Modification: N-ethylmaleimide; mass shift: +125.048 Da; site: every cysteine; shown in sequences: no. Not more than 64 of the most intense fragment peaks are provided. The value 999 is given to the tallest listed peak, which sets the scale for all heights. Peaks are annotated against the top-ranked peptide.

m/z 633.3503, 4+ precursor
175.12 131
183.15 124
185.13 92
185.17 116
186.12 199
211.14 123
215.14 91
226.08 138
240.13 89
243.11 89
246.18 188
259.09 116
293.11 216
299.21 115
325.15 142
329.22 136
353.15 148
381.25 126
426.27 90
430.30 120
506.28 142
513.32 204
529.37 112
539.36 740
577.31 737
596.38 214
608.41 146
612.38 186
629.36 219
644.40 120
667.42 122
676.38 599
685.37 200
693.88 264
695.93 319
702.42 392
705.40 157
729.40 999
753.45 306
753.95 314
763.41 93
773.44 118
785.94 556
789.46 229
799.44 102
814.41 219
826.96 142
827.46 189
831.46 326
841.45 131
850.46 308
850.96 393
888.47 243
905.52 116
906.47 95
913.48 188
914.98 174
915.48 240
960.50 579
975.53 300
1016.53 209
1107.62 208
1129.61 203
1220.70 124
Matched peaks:
- y2, 246.18
- y4, 430.30
- y5, 529.37
- y6, 644.40
- y7, 773.44
- y8, 888.47
- y9, 1016.53
- y10, 1129.61
- y11^2+, 629.36
- y12^2+, 693.88
- y13^2+, 729.40
- y14^2+, 785.94
- y15^2+, 850.46
- y16^2+, 914.98
- b3, 329.22
- b4, 426.27
- b5, 539.36
- b6, 702.42
- b7, 831.46
- b8, 960.50
- y12-17^2+, 685.37
- y15-18^2+, 841.45
- y16-17^2+, 906.47
- int(PI-28), 183.15
- int(LA), 185.13
- int(PI), 211.14
- int(EE), 259.09
- int(YE), 293.11
- y15^2+ iso1, 850.96
- y16^2+ iso1, 915.48
Sequence: KLSPIYEELAEKLQDEDVAIVK, probability 99%
Elemental formula: C114H188N26O38
Precursor error: +5.6 ppm
Matched intensity: 54%
Backbone bonds with an ion: 17 of 21
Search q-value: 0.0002
Measured neutral mass: 2529.372 Da
Order not fixed by the main ion series: K1-S3, A19-I20, V21-K22
Probably mixed in: GKLPIVNQAGELVAM[+15.9949]IAR/3 at m/z 632.70, with y1 175.12, b2 186.12, b3 299.21, y4 506.28, y5 577.31, b6 608.41, y6 676.38, y7 789.46, y9 975.53, b11 1107.62, b12 1220.70

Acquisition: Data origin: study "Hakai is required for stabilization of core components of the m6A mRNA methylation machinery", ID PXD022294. The sample is from Drosophila melanogaster. enzyme=trypsin. Measured on Q Exactive Plus (HCD).